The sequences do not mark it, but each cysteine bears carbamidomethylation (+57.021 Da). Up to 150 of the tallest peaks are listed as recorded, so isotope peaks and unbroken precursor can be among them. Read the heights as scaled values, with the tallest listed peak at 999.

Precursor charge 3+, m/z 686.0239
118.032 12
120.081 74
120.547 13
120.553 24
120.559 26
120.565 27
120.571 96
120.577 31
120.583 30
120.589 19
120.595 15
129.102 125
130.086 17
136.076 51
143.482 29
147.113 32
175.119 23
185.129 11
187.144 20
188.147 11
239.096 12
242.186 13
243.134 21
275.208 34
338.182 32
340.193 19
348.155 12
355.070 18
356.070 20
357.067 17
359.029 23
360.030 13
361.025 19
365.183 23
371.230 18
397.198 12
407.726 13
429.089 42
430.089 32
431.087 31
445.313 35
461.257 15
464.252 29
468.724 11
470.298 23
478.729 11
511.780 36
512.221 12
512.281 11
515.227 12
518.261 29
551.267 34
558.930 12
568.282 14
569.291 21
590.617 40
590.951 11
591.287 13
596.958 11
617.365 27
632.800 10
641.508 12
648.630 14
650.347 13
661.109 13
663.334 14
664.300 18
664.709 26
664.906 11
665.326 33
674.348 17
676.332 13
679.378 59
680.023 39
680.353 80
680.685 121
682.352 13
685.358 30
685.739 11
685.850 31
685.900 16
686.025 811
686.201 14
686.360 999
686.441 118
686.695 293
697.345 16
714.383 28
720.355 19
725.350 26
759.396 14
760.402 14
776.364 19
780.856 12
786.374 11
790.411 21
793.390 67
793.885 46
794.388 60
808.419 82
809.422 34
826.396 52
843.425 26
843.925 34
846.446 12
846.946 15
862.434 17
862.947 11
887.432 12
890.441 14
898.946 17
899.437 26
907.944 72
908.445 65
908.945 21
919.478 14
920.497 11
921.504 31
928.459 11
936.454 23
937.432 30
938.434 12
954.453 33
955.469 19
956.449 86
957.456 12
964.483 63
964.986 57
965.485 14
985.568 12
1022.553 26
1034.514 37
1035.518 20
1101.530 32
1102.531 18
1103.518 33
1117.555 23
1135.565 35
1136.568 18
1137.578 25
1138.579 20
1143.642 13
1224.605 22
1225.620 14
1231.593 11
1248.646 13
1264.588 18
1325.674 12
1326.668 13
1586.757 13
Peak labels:
| m/z | ion |
|---|---|
| 686.360 | p^3+ M+1 |
| 686.025 | p^3+ |
| 686.695 | p^3+ M+2 |
| 129.102 | y_1-H2O |
| 680.685 | p-NH3^3+ M+1 |
| 808.419 | y_6 |
| 680.353 | p-NH3^3+ |
| 120.081 | imm F |
| 907.944 | y_15^2+ |
| 908.445 | y_15^2+ M+1 |
| 964.483 | y_16^2+ |
| 679.378 | y_5 |
| 964.986 | y_16^2+ M+1 |
| 680.023 | p-H2O^3+ |
| 1034.514 | b_9 |
| 511.780 | y_8^2+ |
| 1135.565 | b_10 |
| 809.422 | y_6 M+1 |
| 843.925 | y_14^2+ M+1 |
| 147.113 | y_1 |
| 921.504 | y_7 |
| 464.252 | y_3 |
| 714.383 | b_6-NH3 |
| 617.365 | b_5 |
| 843.425 | y_14^2+ |
| 899.437 | y_15-NH3^2+ |
| 1022.553 | y_8 |
| 1137.578 | y_9 |
| 470.298 | b_4 |
| 365.183 | y_2 |
| 1117.555 | b_10-H2O |
| 1224.605 | y_10 |
| 790.411 | y_6-H2O |
| 908.945 | y_15^2+ M+2 |
| 569.291 | y_9^2+ |
| 1138.579 | y_9 M+1 |
| 1035.518 | b_9 M+1 |
| 955.469 | b_16^2+ |
| 720.355 | y_12^2+ |
| 340.193 | y_5^2+ |
| 371.230 | b_3 |
| 1136.568 | b_10 M+1 |
| 898.946 | y_15-H2O^2+ |
| 130.086 | y_1-NH3 |
| 846.946 | b_15^2+ M+1 |
| 461.257 | y_7^2+ |
| 965.485 | y_16^2+ M+2 |
| 568.282 | b_10^2+ |
| 919.478 | b_8 |
| 663.334 | y_11^2+ |
| 242.186 | b_2 |
| 1586.757 | y_13 |
| 407.726 | b_7-H2O^2+ |
| 1326.668 | y_11 M+1 |
| 1248.646 | b_11 |
| 846.446 | b_15^2+ |
| 348.155 | y_2-NH3 |
| 1325.674 | y_11 |
| 512.281 | y_8^2+ M+1 |
Match: KLEVFNTSDTLESKVW[Dioxidation]K, 0.90
Elemental formula: C92H146N22O31 | Calculated monoisotopic mass: 2055.0524 Da | Precursor error: -1.2 ppm | Matched intensity: 64% | Cleavages seen: 15 of 16 | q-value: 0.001 | Species: Caenorhabditis elegans | Precursor neutral mass: 2055.050 Da | Order taken from the database: S13-K14

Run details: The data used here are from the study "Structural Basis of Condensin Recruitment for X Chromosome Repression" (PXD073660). The material is from Caenorhabditis elegans. Sample details: treatment: BS3 cross-linking; dose: 0.5 mM BS3; extract: in-gel trypsin digest of cross-linked bands. Enzyme used for proteolysis: trypsin. Measured on Orbitrap Ascend.